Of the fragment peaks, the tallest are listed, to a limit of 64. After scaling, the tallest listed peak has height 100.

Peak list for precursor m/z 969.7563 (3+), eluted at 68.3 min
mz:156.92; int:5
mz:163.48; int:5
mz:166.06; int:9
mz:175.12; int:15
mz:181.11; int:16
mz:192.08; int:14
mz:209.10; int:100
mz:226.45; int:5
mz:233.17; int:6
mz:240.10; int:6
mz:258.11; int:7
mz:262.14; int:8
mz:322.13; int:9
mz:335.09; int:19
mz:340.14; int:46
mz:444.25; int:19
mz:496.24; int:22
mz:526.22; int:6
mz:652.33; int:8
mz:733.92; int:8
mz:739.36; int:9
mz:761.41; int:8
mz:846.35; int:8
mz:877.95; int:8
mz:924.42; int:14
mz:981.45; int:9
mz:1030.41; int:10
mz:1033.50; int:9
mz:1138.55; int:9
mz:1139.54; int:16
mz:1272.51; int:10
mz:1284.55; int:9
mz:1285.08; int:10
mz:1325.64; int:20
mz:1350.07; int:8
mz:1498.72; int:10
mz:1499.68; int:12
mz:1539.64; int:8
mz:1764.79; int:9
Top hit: AHMWFDNQIHEADTTENQSGVSFDK, probability 0.90
Formula: C125H179N35O44S; Calculated mass: 2906.2566 Da; Precursor error: -3.3 ppm; Matched intensity: 51%; Backbone bonds with an ion: 10 of 24; Protein's organism: Homo sapiens; Precursor neutral mass: 2906.247 Da; Peptide ends: one end was not made by the enzyme; Order taken from the database: A1-H2, F5-Q8, H10-E16, N17-Q18, G20-V21, S22-F23, D24-K25
What each peak is: 181.11 a2, 209.10 b2, 262.14 y2, 322.13 b3-18, 340.14 b3, 496.24 y4, 526.22 b4, 652.33 y6, 739.36 y7, 981.45 y9, 1030.41 b8, 1284.55 y22(2+), 1350.07 y23(2+), 1764.79 y16

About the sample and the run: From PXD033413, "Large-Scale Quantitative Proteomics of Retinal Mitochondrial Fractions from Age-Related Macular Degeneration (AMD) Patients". The analysed material came from Homo sapiens. Conditions of this sample: material: retinal pigment epithelium, organelle-enriched fraction; clinical group: early AMD (Minnesota Grading System stage 2). The enzyme used for digestion was trypsin. Data acquired on Orbitrap Fusion Lumos.